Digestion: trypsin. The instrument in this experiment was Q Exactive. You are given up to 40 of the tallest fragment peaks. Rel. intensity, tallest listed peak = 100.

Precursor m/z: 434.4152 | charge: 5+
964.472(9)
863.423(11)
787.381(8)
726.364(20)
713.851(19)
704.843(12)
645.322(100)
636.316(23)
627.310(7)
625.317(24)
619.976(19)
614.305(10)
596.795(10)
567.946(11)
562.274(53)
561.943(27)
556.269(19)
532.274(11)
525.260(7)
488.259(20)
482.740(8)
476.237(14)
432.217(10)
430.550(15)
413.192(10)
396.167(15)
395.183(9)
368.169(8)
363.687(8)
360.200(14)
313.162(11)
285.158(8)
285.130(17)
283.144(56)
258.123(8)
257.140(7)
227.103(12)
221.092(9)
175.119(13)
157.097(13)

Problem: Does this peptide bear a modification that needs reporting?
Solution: No, none.

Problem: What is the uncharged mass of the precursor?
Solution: Taking the proton mass 1.00728 off the m/z and then multiplying by 5 gives 2167.040 Da.

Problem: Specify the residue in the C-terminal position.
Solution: Residue: arginine (R).

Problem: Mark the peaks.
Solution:
157.097 → internal GV
175.119 → y1
221.092 → internal YG
227.103 → internal PE
257.140 → internal FH-CO
283.144 → a2
285.130 → internal FH
285.158 → internal GVQ
313.162 → y5 2+
360.200 → y3
363.687 → y6 2+
413.192 → internal QFH
430.550 → y11 3+
432.217 → y7 2+
476.237 → y12 3+
482.740 → y8 2+
488.259 → y4
525.260 → y13 3+
532.274 → y9 2+
567.946 → y14 3+
596.795 → y10 2+
619.976 → y16 3+
625.317 → y5
636.316 → y11-H2O 2+
645.322 → y11 2+
704.843 → y12-H2O 2+
713.851 → y12 2+
726.364 → y6
787.381 → y13 2+
863.423 → y7
964.472 → y8

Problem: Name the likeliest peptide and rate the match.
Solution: FYGVQFHPEVTHTHQGQR (almost certain)